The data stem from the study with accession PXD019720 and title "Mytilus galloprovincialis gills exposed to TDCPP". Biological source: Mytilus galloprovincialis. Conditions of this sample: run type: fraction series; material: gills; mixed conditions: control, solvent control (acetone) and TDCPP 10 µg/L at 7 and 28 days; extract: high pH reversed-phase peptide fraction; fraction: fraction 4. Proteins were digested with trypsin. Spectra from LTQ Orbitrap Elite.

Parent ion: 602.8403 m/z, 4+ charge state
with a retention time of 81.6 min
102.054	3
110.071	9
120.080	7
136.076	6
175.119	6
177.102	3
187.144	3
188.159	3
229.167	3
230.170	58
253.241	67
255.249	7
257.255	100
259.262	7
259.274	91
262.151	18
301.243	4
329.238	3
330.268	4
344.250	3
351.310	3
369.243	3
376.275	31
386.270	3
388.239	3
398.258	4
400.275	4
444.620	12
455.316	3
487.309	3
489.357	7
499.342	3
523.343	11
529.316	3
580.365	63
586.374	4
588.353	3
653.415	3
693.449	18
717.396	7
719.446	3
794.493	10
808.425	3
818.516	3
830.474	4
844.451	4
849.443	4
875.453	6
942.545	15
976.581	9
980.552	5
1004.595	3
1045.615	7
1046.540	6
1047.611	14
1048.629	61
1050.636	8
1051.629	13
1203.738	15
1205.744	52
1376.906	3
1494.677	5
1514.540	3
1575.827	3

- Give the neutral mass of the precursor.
  By the relation M = (m/z − 1.00728) × 4, M is 2407.332 Da.

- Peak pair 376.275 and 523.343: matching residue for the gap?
  The gap amounts to 147.068; the matching residue is phenylalanine (F) at residue mass 147.068.

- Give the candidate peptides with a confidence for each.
  (tmt)-RPTENEK(tmt)DGETIGFK(tmt)
Match confidence: confident

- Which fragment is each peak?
  580.365 [y3], 230.170 [tag ion], 376.275 [y1], 693.449 [y4], 523.343 [y2], 794.493 [y5], 120.080 [imm F], 980.552 [y7], 849.443 [b11-H2O++], 386.270 [b1], 102.054 [imm E]

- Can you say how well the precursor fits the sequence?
  The mass error is +0.2 ppm, as the calculated m/z is 602.8402.